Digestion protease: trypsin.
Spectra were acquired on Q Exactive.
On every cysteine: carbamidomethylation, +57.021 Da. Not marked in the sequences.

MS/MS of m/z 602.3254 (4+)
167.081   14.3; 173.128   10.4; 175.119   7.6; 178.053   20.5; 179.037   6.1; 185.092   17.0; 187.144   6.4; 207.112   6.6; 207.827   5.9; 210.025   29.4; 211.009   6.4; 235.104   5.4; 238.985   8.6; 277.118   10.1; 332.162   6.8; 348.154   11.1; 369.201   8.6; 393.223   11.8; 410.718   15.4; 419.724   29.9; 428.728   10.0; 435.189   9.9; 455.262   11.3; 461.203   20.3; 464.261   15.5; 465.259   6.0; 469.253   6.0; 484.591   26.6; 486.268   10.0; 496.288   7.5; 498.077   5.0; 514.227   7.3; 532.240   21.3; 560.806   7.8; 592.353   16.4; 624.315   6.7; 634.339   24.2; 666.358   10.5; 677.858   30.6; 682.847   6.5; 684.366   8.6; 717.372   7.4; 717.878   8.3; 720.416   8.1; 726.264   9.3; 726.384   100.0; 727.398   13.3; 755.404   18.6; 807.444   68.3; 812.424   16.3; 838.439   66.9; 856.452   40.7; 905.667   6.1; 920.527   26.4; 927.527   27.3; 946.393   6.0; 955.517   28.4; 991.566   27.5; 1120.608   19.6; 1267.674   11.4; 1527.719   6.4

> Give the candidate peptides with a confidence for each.
TLRDPTATVPSFEAISQKAFAR 99%

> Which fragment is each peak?
726.384 = y13²⁺ | 807.444 = y7 | 838.439 = b8-H2O | 856.452 = b8 | 677.858 = y12²⁺ | 419.724 = b8-H2O²⁺ | 955.517 = b9 | 991.566 = y9 | 927.527 = a9 | 484.591 = y13³⁺ | 920.527 = y8 | 634.339 = y11²⁺ | 532.240 = internal-PSFEA | 461.203 = internal-PSFE | 1120.608 = y10 | 755.404 = b7 | 185.092 = internal-PS | 592.353 = y5 | 464.261 = y4 | 167.081 = internal-PS-H2O | 393.223 = y3 | 1267.674 = y11 | 348.154 = internal-FEA | 666.358 = b6-H2O | 277.118 = internal-FE | 428.728 = b8²⁺ | 486.268 = b4 | 435.189 = internal-SFEA | 369.201 = b7-H2O²⁺ | 684.366 = b6 | 717.878 = y13-H2O²⁺ 13C | 720.416 = y6 | 560.806 = y10²⁺ | 175.119 = y1 | 496.288 = y9²⁺ | 717.372 = y13-H2O²⁺ | 332.162 = internal-PSF | 187.144 = a2 | 469.253 = b9-H2O²⁺

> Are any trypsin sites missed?
2 (after R3 and K18).

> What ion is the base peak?
At m/z 726.384: y13²⁺, corresponding to the last 13 residues (PSFEAISQKAFAR), charge 2+.